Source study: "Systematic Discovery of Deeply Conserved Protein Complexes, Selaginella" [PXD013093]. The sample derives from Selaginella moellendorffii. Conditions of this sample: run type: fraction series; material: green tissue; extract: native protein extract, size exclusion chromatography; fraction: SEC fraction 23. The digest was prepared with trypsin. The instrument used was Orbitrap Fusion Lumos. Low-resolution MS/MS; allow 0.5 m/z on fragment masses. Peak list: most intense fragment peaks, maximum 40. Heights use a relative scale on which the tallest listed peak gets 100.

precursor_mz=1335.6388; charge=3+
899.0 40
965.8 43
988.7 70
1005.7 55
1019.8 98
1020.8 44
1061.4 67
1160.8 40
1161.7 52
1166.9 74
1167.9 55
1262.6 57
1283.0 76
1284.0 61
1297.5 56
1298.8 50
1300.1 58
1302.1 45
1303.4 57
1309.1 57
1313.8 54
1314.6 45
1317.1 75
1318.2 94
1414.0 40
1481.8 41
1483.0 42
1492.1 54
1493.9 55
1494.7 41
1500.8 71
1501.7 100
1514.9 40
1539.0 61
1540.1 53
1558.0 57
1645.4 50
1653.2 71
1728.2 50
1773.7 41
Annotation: no assignments
Leading candidate: not identified